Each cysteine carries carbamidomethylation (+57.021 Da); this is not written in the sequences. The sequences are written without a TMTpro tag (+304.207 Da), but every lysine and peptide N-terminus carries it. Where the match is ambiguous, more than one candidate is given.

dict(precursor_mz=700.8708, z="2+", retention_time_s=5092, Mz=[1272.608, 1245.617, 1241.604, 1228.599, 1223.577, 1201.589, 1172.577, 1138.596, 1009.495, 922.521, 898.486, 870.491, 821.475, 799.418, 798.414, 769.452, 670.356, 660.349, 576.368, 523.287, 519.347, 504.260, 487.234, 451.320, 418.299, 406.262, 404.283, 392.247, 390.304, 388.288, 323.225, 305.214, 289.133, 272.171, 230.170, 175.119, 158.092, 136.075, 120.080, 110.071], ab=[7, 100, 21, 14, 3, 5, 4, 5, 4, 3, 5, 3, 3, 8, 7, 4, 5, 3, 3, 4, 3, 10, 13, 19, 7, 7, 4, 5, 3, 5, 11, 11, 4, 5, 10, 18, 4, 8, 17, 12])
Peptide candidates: {"SMFAGVPTMR": "99%"}
Modified residues: only the fixed ones; Elemental formula: C55[13C]7H102N14[15N]2O16S2; Theoretical neutral mass: 1399.7277 Da; Protein match: Surfeit locus protein 4 (Surf4, Q64310); Location: 140-149; Protein's organism: Mus musculus; Measured neutral mass: 1399.727 Da; Order not shown by the fragments: P7-M9
Peak labels:
| m/z | ion |
|---|---|
| 175.119 | y1 |
| 504.260 | y4 |
| 660.349 | y6 |
| 1009.495 | y9 |
| 392.247 | b1 |
| 523.287 | b2 |
| 670.356 | b3 |
| 798.414 | b5 |
| 158.092 | y1-NH3 |
| 289.133 | y2-NH3 |
| 487.234 | y4-NH3 |
| 120.080 | immonium F |
| 305.214 | tag ion |

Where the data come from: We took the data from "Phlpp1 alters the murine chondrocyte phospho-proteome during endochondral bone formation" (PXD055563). The sample derives from Mus musculus. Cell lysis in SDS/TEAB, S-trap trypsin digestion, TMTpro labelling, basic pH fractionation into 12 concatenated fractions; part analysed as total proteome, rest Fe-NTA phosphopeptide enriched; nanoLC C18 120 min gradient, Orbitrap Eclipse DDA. Sample details: material: chondrocytes; extract: total protein (unenriched); fraction: 03. Enzyme used for proteolysis: trypsin.